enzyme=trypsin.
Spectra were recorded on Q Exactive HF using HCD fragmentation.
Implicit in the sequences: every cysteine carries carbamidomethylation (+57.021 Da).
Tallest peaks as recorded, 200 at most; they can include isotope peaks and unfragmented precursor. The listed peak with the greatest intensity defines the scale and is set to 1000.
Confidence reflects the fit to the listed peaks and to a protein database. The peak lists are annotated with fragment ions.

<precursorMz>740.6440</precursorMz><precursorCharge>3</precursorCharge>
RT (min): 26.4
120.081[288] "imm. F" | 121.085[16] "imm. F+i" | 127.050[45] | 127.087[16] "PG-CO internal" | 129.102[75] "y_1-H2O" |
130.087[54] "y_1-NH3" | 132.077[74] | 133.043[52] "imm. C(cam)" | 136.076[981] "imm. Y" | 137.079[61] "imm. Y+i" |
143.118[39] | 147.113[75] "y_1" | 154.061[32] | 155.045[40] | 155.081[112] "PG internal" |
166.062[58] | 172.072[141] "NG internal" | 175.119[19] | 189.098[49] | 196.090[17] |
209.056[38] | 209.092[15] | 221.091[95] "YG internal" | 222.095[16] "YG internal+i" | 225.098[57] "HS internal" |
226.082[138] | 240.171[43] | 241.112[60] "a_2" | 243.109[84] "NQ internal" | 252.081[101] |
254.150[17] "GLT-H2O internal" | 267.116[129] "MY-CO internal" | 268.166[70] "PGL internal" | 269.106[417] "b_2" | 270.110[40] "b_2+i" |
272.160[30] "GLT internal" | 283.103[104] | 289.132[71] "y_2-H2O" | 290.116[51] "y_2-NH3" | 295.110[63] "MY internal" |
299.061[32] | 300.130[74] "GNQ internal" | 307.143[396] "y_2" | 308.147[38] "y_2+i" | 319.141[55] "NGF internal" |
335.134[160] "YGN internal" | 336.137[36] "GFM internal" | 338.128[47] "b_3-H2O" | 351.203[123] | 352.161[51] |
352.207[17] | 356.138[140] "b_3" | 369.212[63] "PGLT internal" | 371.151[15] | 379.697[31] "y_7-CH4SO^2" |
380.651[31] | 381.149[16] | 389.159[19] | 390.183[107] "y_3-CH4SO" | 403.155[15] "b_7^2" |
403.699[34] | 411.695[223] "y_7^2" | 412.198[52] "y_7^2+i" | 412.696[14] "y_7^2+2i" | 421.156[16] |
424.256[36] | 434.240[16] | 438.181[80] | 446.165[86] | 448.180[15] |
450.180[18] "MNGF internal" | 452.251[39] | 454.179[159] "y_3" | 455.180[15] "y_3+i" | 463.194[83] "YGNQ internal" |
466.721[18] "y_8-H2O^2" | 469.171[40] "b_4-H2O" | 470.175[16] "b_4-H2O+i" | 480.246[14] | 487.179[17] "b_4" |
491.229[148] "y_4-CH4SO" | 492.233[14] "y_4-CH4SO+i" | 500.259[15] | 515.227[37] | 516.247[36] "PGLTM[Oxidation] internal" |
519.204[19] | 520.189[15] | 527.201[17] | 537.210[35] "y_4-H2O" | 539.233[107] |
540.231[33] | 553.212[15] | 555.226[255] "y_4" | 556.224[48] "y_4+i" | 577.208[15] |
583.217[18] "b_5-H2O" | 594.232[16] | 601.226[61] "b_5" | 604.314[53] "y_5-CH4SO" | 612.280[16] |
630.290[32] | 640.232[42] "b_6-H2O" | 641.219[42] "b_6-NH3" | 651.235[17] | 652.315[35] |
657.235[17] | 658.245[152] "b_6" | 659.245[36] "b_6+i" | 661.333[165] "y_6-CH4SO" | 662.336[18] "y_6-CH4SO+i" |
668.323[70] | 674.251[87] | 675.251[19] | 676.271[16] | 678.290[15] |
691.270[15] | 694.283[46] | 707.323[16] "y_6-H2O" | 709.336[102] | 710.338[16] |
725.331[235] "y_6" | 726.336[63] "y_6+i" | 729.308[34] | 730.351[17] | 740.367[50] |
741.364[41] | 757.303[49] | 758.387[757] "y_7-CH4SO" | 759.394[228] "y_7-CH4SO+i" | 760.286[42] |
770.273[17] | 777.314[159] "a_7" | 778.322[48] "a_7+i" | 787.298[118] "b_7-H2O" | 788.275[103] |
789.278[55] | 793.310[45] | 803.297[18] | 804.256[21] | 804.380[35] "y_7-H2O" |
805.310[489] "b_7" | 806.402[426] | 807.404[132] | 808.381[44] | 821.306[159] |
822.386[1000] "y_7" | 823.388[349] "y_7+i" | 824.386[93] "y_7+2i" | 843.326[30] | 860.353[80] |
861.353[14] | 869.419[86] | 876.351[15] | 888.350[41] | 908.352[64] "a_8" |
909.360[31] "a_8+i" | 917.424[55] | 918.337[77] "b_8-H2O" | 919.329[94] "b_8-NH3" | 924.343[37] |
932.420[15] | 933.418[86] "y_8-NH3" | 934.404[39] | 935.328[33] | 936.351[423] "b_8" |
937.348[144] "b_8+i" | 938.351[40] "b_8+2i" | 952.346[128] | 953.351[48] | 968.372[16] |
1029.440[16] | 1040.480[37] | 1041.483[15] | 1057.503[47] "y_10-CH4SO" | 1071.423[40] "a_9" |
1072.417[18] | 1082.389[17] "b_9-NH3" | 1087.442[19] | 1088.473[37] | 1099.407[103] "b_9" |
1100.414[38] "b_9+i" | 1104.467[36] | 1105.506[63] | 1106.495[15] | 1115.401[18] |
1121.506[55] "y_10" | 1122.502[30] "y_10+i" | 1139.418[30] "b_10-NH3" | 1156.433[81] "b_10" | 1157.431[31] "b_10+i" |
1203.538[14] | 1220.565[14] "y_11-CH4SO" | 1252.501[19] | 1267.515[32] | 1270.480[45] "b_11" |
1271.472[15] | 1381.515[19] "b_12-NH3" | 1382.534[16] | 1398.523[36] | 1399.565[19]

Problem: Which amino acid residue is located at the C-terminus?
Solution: Lysine, written K.

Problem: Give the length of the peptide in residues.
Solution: It contains 19 residues.

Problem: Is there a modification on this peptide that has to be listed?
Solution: Yes: oxidation on M17.

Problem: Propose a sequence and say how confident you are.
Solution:
1) MHSMNGFMYGNQPGLTM[Oxidation]CK [very high]